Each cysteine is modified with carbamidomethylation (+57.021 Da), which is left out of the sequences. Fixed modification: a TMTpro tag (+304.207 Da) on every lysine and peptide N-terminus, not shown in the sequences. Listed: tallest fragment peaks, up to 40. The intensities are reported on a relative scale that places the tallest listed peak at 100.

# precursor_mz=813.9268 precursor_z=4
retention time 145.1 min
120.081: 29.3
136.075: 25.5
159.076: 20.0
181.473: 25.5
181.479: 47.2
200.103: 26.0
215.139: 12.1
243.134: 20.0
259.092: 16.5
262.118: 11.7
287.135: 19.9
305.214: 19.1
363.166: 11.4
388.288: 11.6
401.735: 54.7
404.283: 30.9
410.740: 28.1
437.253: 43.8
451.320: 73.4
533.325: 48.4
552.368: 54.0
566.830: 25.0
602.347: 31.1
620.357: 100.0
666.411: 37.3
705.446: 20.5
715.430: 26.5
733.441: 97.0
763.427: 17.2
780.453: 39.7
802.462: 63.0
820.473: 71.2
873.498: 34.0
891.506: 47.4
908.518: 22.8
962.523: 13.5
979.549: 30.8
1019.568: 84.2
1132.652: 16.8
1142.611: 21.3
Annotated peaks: 451.320 = y1, 552.368 = y2, 666.411 = y3, 780.453 = y4, 908.518 = y5, 979.549 = y6, 1142.611 = y7, 404.283 = b1, 533.325 = b2, 620.357 = b3, 733.441 = b4, 820.473 = b5, 891.506 = b6, 1019.568 = b7, 1132.652 = b8, 763.427 = y4-NH3, 962.523 = y6-NH3, 602.347 = b3-H2O, 715.430 = b4-H2O, 802.462 = b5-H2O, 873.498 = b6-H2O, 705.446 = a4, 159.076 = internal SA, 200.103 = internal AQ, 215.139 = internal LE-CO, 243.134 = internal LE, 259.092 = internal EE, 262.118 = internal GGF, 287.135 = internal SAQ, 363.166 = internal YAQ, 120.081 = Imm-F, 136.075 = Imm-Y, 305.214 = intact tag
Best match: VESISAQLEEASSTGGFLYAQNNTK
ID confidence: 99%
Modifications: only the fixed ones
Molecular formula: C129[13C]14H228N32[15N]4O49
Calculated monoisotopic mass: 3251.6807 Da
Precursor mass error: -0.8 ppm
Intensity explained: 83%
Bonds covered: 15 of 24
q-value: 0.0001
Source protein: Kv channel-interacting protein 4 (Kcnip4, Q6PHZ8)
Location: 6-30
Measured neutral mass: 3251.678 Da
Residues the ladder does not order: E9-L18

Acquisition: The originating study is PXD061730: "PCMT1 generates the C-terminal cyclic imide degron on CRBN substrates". The study covers Homo sapiens and Mus musculus. Sample conditions: run type: fraction series; material: hippocampus; tmt channels: wild type and Crbn knockout mice (4 each); fraction: 14. enzyme=trypsin. Measured on Orbitrap Eclipse (HCD).